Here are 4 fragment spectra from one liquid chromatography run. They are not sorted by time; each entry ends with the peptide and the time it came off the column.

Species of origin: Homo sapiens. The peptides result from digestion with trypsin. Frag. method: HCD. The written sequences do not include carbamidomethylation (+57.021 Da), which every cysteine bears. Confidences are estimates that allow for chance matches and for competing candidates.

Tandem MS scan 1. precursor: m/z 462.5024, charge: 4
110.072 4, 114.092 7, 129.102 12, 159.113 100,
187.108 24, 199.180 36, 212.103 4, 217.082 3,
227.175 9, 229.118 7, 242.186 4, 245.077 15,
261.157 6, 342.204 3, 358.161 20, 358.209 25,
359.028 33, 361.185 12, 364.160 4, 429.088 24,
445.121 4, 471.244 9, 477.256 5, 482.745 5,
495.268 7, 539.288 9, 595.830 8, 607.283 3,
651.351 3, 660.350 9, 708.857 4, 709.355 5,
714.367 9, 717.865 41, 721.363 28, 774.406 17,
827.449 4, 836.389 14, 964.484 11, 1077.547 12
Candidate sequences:
1. SVLLDEILKDPEHPNK: secure
Fragment ions: a2 = 159.113; y12++ = 717.865; internal LL-CO = 199.180; y6 = 721.363; y3 = 358.209; b2 = 187.108; internal LDE = 358.161; y13++ = 774.406; internal DE = 245.077; y7 = 836.389; y1-H2O = 129.102; y6++ = 361.185; y8 = 964.484; y11++ = 660.350; internal LLDE = 471.244; internal LL = 227.175; y9++ = 539.288; y10++ = 595.830; y4 = 495.268; internal LD = 229.118; y2 = 261.157; y8++ = 482.745; y12-NH3++ = 709.355; y4-H2O = 477.256; internal PEH = 364.160; imm(H) = 110.072; internal LK = 242.186; internal PN = 212.103; y12-H2O++ = 708.857; y5-NH3 = 607.283; internal DE-CO = 217.082; internal LLD = 342.204; y11-H2O++ = 651.351
RT (min): 48.7

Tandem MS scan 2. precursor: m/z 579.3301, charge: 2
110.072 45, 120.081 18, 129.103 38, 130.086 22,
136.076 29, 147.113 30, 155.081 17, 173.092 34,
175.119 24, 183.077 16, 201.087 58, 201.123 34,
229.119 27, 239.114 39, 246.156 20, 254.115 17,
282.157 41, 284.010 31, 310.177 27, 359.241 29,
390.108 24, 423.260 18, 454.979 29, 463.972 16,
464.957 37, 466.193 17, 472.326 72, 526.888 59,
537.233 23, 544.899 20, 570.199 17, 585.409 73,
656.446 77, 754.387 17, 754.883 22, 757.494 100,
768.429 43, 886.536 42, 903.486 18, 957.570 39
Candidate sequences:
1. EAAQ(+0.98)TAIIIAR: secure
Fragment ions: y7 = 757.494; y6 = 656.446; y5 = 585.409; y4 = 472.326; b2 = 201.087; y8 = 886.536; y9 = 957.570; a2 = 173.092; y3 = 359.241; y1 = 175.119; y2 = 246.156; b3-H2O = 254.115; b2-H2O = 183.077
RT (min): 38.9

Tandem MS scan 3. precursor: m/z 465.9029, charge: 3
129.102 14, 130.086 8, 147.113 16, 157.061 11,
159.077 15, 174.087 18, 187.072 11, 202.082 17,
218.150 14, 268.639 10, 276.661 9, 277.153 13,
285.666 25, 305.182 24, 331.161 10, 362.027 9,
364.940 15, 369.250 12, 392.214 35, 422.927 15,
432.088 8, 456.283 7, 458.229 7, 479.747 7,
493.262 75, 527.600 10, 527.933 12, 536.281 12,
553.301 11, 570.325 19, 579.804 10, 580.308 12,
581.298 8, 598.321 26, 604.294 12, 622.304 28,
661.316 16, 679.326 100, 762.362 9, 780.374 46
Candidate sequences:
1. NSSLTLTGETSSAK: secure
Fragment ions: y7 = 679.326; y5 = 493.262; y8 = 780.374; y4 = 392.214; y6 = 622.304; b6-H2O = 598.321; y3 = 305.182; a2 = 174.087; b2 = 202.082; y1 = 147.113; y7-H2O = 661.316; internal TG = 159.077; y1-H2O = 129.102; y2 = 218.150; y6-H2O = 604.294; internal GE = 187.072; y7-H2O++ = 331.161; y8-H2O = 762.362; y1-NH3 = 130.086
RT (min): 27.0

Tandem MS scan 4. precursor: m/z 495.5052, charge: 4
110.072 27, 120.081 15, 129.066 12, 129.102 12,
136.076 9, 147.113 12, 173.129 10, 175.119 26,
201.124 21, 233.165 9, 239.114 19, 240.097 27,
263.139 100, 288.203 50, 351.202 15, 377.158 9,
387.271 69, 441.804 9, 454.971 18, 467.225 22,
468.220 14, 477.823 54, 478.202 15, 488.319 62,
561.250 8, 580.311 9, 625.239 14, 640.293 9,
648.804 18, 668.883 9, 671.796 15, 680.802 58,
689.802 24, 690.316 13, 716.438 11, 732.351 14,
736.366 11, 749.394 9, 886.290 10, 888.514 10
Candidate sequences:
1. EQHTM(+15.99)PLTHTADITVLR: secure
Fragment ions: y3 = 387.271; y4 = 488.319; b12-H2O++ = 680.802; y2 = 288.203; imm(H) = 110.072; b2-H2O = 240.097; y1 = 175.119; b12++ = 689.802; internal TV = 201.124; internal HT = 239.114; b4-H2O = 478.202; b5-H2O = 625.239; internal TV-CO = 173.129; y8 = 888.514; b3-H2O = 377.158; y12++ = 668.883
RT (min): 38.3